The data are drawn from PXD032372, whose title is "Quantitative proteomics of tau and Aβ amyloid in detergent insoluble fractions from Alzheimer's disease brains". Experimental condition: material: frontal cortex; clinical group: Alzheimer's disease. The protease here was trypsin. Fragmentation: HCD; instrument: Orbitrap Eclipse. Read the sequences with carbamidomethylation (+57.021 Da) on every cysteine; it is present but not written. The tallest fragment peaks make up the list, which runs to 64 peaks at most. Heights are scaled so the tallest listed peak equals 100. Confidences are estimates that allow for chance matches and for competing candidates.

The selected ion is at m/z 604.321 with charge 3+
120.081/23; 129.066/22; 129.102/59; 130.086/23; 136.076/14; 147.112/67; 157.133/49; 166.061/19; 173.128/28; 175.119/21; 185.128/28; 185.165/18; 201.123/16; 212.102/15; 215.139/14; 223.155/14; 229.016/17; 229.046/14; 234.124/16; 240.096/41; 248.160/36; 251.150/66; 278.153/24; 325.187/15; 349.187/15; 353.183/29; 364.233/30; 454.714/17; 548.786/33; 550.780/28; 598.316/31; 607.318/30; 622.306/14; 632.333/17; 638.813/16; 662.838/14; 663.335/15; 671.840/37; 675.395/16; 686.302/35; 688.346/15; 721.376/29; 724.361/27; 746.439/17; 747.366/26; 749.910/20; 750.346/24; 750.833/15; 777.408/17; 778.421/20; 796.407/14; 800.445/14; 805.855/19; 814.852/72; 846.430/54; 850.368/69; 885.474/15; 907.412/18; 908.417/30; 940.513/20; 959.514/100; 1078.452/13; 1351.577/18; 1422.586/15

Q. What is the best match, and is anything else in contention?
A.
1. QQLVELCGHASAVAVTK (confidence 99%)

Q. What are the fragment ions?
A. y1-H2O (129.102), y1-NH3 (130.086), y1 (147.112), y4-NH3++ (201.123), b2-NH3 (240.096), y2 (248.160), b3-NH3 (353.183), y11++ (550.780), b5 (598.316), y12++ (607.318), b12-H2O++ (638.813), y13-H2O++ (662.838), y13-NH3++ (663.335), y13++ (671.840), y7 (675.395), b13-H2O++ (688.346), y14++ (721.376), y8 (746.439), y10 (940.513)